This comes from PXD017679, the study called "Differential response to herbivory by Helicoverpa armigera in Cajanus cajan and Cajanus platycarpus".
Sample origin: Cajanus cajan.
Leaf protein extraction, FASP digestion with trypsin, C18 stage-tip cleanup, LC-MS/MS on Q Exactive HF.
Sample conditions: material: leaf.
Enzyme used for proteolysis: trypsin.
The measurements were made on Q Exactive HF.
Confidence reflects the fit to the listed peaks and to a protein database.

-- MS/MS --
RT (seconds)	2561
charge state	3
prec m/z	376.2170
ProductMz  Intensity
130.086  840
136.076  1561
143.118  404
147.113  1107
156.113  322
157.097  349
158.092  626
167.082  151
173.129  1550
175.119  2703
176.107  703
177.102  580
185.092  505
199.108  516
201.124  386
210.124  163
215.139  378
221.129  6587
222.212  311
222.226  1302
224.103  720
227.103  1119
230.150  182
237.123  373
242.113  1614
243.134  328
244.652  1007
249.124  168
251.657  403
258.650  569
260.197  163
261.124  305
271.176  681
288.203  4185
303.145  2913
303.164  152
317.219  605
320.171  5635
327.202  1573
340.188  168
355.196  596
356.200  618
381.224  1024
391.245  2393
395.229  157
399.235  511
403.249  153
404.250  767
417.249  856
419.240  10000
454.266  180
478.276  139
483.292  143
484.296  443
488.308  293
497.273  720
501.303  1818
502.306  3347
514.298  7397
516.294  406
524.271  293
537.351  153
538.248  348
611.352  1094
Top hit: YRVPPPEIR - 0.99
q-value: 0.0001; Species: Cajanus cajan
Peak assignments: 175.119 -> y1 | 288.203 -> y2 | 417.249 -> y3 | 514.298 -> y4 | 611.352 -> y5 | 320.171 -> b2 | 419.240 -> b3 | 210.124 -> b3^2 | 516.294 -> b4 | 258.650 -> b4^2 | 158.092 -> y1-NH3 | 271.176 -> y2-NH3 | 399.235 -> y3-H2O | 497.273 -> y4-NH3 | 303.145 -> b2-NH3 | 391.245 -> a3 | 199.108 -> int(PE-CO) | 215.139 -> int(EI-CO) | 227.103 -> int(PE) | 243.134 -> int(EI) | 340.188 -> int(PEI) | 136.076 -> imm Y